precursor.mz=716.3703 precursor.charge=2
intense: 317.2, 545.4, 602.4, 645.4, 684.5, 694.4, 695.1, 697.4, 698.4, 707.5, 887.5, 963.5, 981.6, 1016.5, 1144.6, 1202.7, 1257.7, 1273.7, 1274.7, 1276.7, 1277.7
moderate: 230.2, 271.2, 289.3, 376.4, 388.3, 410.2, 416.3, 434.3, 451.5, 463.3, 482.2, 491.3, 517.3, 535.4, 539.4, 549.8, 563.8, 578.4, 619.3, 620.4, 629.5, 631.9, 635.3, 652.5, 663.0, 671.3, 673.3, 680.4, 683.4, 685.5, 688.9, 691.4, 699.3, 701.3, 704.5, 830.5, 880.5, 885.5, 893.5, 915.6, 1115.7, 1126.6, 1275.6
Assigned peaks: 451.5 [y3] | 830.5 [y6] | 887.5 [y7] | 1016.5 [y8] | 1115.7 [y9] | 317.2 [b1] | 416.3 [b2] | 545.4 [b3] | 602.4 [b4] | 880.5 [b6] | 981.6 [b7] | 1144.6 [b8] | 1257.7 [b9] | 271.2 [y2-NH3] | 434.3 [y3-NH3] | 535.4 [y4-NH3] | 697.4 [y5-H2O] | 698.4 [y5-NH3] | 963.5 [b7-H2O] | 1126.6 [b8-H2O] | 289.3 [a1] | 388.3 [a2] | 517.3 [a3] | 707.5 [precursor-H2O++] | 699.3 [y5-NH3 13C]
Match: [+229.1629]-SVEGDYTYLR
Certainty: 99%
Chemical formula: C61[13C]4H99N14[15N]O21; Monoisotopic mass: 1430.7244 Da; Precursor mass error: +1.1 ppm; Measured neutral mass: 1430.726 Da; Specificity: one end was not made by the enzyme

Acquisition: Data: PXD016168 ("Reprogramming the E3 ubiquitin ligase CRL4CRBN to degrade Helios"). The origin of the sample is Homo sapiens. Sample details: run type: fraction series; strain: Jurkat; material: cells; health: T-cell acute lymphoblastic leukemia cell line; time: 4 hours; tmt channels: vehicle (DMSO) x3, ALV1 1 µM, ALV2 1 µM; fraction: 15. Protease used: trypsin. Instrument used: Orbitrap Fusion Lumos. Fragmentation used: CID. Fragment tolerance: 0.5 m/z.